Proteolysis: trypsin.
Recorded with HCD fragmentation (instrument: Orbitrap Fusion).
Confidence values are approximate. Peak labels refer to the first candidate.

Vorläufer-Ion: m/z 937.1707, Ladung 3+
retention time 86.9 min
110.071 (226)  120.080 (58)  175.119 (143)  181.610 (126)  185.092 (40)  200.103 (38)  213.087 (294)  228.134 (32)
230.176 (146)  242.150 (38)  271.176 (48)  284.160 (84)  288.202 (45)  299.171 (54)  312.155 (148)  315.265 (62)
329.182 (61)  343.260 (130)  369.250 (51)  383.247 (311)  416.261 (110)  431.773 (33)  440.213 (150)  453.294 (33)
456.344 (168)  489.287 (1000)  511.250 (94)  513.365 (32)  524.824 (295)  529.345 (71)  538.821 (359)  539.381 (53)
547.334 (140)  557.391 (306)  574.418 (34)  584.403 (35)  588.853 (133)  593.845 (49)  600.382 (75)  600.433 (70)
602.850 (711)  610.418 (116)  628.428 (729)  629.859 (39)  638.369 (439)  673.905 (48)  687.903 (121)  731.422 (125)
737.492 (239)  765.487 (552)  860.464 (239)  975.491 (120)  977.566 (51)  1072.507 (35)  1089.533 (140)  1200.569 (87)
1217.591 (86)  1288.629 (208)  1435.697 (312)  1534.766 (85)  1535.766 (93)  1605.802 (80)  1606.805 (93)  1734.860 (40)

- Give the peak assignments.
  175.119 y1 +R; 288.202 y2 +L; 416.261 y4 +GA; 529.345 y5 +L; 600.382 y6 +A; 731.422 y7 +M; 860.464 y8 +E; 975.491 y9 +D; 1089.533 y10 +N; 1217.591 y11 +Q; 1288.629 y12 +A; 1435.697 y13 +F; 1534.766 y14 +V; 1605.802 y15 +A; 557.391 b3 +(tmt)-LLT; 628.428 b4 +A; 765.487 b5 +H; 383.247 b5 2+; 431.773 b6 2+ +P; 977.566 b7 +D; 489.287 b7 2+; 538.821 b8 2+ +V; 602.850 b9 2+ +Q; 638.369 b10 2+ +A; 687.903 b11 2+ +V; 271.176 y2-NH3; 1072.507 y10-NH3; 1200.569 y11-NH3; 539.381 b3-H2O; 610.418 b4-H2O; 593.845 b9-H2O 2+; 629.859 b10-NH3 2+; 185.092 internal-PD-CO; 200.103 internal-QA; 213.087 internal-PD; 228.134 internal-VQ; 242.150 internal-ALG; 299.171 internal-VQA; 312.155 internal-PDV; 440.213 internal-PDVQ; 511.250 internal-PDVQA; 110.071 H immonium; 120.080 F immonium; 1535.766 y14 M+1; 1606.805 y15 M+1

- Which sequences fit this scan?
  (tmt)-LLTAHPDVQAVFAQNDEMALGALR (99%)

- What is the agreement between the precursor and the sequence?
  Using the theoretical m/z of 937.1671, one obtains an error of +3.8 ppm.

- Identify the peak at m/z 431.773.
  Assignment for m/z 431.773: b6 2+, i.e. the first 6 residues (LLTAHP), charge 2+.

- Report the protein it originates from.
  Ribose import binding protein RbsB (rbsB, P02925), residues 201 to 224.